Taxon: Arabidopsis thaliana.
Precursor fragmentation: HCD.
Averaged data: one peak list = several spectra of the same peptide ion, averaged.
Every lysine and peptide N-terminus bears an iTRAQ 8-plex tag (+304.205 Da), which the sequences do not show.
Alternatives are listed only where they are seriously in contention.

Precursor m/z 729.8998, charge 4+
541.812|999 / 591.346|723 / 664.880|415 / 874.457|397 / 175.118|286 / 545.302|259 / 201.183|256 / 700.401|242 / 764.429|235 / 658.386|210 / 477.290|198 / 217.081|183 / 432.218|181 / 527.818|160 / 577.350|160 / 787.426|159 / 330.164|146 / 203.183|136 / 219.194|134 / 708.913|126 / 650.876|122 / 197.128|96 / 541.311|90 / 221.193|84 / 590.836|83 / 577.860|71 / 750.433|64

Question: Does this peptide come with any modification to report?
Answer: No, none.

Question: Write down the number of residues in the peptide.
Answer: 20 residues long.

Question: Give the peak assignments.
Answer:
175.118 → y1+ +R
432.218 → y3+ +QE
545.302 → y4+ +L
658.386 → y5+ +L
787.426 → y6+ +E
874.457 → y7+ +S
477.290 → b3++ +SKE
541.812 → b4++ +E
591.346 → b5++ +V
664.880 → b6++ +F
700.401 → b7++ +A
764.429 → b8++ +Q
217.081 → internal SE
330.164 → internal LSE

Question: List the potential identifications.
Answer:
1) SKEEVFAQIDSSLSELLQER (almost certain)

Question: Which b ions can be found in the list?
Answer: b3, b4, b5, b6, b7 and b8.

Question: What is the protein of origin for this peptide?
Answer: Adenylate kinase 2, chloroplastic (At5g47840, Q9FIJ7), residues 255 to 274.

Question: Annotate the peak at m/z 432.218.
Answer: The peak at m/z 432.218 is the ion y3+, which here means the last 3 residues (QER), charge 1+.

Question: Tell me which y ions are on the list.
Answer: y1, y3, y4, y5, y6 and y7.